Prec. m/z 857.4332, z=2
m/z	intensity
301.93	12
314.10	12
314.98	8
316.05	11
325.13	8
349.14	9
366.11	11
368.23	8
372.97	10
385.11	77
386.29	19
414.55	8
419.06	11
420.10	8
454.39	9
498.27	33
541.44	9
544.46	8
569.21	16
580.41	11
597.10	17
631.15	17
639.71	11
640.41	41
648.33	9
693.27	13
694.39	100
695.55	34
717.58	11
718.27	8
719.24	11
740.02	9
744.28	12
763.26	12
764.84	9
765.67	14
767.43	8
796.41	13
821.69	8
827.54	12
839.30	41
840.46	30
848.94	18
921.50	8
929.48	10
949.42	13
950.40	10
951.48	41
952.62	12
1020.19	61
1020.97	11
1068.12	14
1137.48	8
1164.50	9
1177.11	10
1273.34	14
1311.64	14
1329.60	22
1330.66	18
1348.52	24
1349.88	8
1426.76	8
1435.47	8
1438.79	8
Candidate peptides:
1. M(ox)MSPNADWAPVLPIR (65%)
2. MM(ox)SPNADWAPVLPIR (35%)
Positional isomers that this scan does not fully resolve.
Protein's organism: Escherichia coli
Annotated peaks (top candidate): b(3) (366.11), y(3)-NH3 (368.23), y(3) (385.11), y(3) M+1 (386.29), y(4) (498.27), y(10)++ (569.21), y(5)-NH3 (580.41), y(5) (597.10), b(6)-NH3 (631.15), b(6) (648.33), y(6) (694.39), y(6) M+1 (695.55), y(13)++ (718.27), b(7) (763.26), y(7) (765.67), b(8) (949.42), y(8) (951.48), y(8) M+1 (952.62), b(9) (1020.19), y(10) (1137.48), b(12)-H2O (1311.64), b(12) (1329.60), b(12) M+1 (1330.66), y(12) (1348.52), b(13) (1426.76), y(13) (1435.47)

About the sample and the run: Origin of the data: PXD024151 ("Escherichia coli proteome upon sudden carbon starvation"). The material is from Escherichia coli. Conditions of this sample: material: cells. Proteins were subjected to digestion with trypsin. These are CID spectra acquired on LTQ Orbitrap Elite. The fragment scans are low resolution (about ±0.5 m/z).